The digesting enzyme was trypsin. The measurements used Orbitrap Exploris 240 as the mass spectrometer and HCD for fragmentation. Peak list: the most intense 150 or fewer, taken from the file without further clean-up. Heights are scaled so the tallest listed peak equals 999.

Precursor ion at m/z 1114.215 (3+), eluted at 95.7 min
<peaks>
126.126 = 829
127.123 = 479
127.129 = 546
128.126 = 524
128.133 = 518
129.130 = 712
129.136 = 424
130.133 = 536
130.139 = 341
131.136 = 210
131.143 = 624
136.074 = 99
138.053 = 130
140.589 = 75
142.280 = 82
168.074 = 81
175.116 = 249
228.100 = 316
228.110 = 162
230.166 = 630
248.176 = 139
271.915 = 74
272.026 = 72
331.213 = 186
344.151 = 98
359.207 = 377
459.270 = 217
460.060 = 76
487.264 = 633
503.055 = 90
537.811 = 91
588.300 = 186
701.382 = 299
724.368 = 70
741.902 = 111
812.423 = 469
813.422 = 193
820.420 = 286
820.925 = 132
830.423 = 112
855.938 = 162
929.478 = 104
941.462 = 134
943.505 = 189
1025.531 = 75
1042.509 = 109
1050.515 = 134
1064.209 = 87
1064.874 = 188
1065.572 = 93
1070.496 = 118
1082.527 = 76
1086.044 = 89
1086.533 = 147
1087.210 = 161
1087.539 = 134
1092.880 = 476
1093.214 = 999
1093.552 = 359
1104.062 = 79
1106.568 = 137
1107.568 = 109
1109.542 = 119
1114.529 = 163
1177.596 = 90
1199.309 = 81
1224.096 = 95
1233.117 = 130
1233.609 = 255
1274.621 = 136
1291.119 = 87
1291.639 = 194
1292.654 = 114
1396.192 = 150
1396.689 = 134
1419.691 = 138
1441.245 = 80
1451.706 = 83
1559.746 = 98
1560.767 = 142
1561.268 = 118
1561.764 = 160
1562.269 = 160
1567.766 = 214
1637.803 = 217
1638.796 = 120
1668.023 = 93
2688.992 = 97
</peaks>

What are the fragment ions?
175.116  y1+
588.300  y6+
701.382  y7+
830.423  y8+
943.505  y9+
1106.568  y10+
1177.596  y11+
1291.639  y12+
1419.691  y13+
1637.803  y15+
359.207  b1+
487.264  b2+
812.423  b5+
941.462  b6+
1070.496  b7+
1082.527  b14++
344.151  y3-NH3+
1274.621  y12-NH3+
331.213  a1+
459.270  a2+
1042.509  a7+
1092.880  p-CH4SO+++
136.074  imm. Y
230.166  cleaved tag
126.126  tag reporter
127.123  tag reporter
127.129  tag reporter
128.126  tag reporter
128.133  tag reporter
129.130  tag reporter
129.136  tag reporter
130.133  tag reporter
130.139  tag reporter
131.136  tag reporter
131.143  tag reporter
813.422  b5+ iso1
1093.214  p-CH4SO+++ iso1
1093.552  p-CH4SO+++ iso2
1107.568  y10+ iso1
1292.654  y12+ iso1
1638.796  y15+ iso1

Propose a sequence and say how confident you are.
[+229.1629]-EQPLDEEM[+15.9949]K[+229.1629]EAFQNAYLELGGLGER
Estimated probability: 99%
Alternative assignments: none

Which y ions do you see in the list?
y1, y6, y7, y8, y9, y10, y11, y12, y13 and y15.

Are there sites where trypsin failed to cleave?
Missed cleavage count: 1; located after K9.

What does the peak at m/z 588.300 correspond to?
The ion y6+ gives the peak at m/z 588.300; it corresponds to the last 6 residues (GGLGER), charge 1+.